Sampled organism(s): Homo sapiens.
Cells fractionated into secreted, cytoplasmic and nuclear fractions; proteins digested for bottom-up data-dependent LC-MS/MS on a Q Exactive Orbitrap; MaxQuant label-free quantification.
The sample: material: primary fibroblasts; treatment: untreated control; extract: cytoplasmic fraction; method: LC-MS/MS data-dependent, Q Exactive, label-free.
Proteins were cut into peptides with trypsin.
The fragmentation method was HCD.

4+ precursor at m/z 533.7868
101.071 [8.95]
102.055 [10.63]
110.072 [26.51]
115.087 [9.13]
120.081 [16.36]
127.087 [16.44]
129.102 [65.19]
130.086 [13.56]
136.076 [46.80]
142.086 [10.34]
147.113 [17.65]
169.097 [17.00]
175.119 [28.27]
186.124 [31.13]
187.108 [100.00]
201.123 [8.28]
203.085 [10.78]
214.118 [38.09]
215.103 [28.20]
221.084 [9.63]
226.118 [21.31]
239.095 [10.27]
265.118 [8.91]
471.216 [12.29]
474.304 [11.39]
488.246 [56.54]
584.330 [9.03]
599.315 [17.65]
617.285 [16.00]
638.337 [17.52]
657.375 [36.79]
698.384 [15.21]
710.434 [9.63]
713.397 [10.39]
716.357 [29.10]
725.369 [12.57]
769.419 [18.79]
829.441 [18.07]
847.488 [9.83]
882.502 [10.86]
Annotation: 147.11 [y1+ +K], 474.30 [y4+ +AQK], 710.43 [y6+ +HV], 847.49 [y7+ +H], 657.38 [y11++], 215.10 [b2+ +DV], 129.10 [y1-H2O+], 130.09 [y1-NH3+], 187.11 [a2+], 101.07 [Imm-Q], 102.06 [Imm-E], 110.07 [Imm-H], 136.08 [Imm-Y]
Call: DVVNVYEPQLQHHVAQKK [fairly high, 90%]
Monoisotopic mass: 2131.1174 Da | Share of listed intensity explained: 45% | Residues the ladder does not order: D1-V2, V3-E7, P8-Q11, H13-V14, A15-K17